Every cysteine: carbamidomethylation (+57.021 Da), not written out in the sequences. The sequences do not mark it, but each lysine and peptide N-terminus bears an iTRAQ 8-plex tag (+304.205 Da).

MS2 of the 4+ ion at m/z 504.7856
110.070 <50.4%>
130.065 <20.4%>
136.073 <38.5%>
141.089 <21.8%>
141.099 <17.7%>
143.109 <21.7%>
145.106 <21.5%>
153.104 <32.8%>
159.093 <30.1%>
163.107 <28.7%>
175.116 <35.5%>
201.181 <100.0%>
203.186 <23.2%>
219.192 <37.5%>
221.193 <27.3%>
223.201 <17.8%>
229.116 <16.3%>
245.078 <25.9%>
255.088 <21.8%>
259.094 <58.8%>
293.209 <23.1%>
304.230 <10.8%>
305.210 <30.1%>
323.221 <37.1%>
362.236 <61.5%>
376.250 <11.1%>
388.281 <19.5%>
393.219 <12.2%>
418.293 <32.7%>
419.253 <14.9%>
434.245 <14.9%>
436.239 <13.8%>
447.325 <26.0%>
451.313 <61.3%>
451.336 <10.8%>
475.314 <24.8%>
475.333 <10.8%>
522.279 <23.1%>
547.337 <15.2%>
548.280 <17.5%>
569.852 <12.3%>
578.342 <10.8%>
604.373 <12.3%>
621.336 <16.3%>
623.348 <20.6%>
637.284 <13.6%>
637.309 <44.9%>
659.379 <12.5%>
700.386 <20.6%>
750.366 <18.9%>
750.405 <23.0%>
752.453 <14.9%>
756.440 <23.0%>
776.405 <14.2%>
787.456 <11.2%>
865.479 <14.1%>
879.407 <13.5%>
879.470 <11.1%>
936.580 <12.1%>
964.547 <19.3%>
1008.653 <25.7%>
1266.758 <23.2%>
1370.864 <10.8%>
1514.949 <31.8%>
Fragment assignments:
175.116	y1 +R
393.219	y3 +AF
637.284	y5 +DE
750.366	y6 +I
879.407	y7 +E
475.314	b2 +GL
1008.653	b4 +TK
305.210	tag ion
Possible peptides: {"GLTKEEIDEAFR": "confident, 99%"}
Theoretical neutral mass: 2015.1149 Da; Precursor mass error: -0.8 ppm; Bonds covered: 7 of 11; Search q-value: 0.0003; Order not fixed by the main ion series: G1-L2, T3-K4, D8-E9, A10-F11

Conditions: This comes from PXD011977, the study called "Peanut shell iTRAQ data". Material from Arachis hypogaea was analysed. Digestion: trypsin. Analysis was carried out on TripleTOF 5600.